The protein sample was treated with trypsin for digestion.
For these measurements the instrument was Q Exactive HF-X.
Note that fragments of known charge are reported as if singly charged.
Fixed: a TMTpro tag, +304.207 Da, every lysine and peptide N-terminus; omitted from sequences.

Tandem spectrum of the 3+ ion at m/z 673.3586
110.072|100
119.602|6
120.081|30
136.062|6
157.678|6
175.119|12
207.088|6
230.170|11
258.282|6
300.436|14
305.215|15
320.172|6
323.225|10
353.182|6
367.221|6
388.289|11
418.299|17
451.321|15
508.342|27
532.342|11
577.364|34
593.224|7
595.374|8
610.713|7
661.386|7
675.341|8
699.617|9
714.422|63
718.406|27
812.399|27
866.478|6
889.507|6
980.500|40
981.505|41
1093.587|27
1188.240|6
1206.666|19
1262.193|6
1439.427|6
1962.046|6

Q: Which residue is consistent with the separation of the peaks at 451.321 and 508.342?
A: Between the peaks lies a gap of 57.021, matching glycine (G), for which the residue mass is 57.021.

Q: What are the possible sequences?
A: INEGFDLLHS(+79.97)GK (0.99)

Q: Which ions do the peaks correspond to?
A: 110.072 imm(H) | 120.081 imm(F) | 305.215 intact tag | 418.299 b1 | 451.321 y1 | 508.342 y2 | 532.342 b2 | 577.364 y3-H3PO4 | 661.386 b3 | 675.341 y3 | 714.422 y4-H3PO4 | 718.406 b4 | 812.399 y4 | 980.500 b6 | 981.505 b6 iso1 | 1093.587 b7 | 1206.666 b8

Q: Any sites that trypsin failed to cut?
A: It has none.

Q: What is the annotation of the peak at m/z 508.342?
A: m/z 508.342 = y2; the last 2 residues (GK), charge 1+.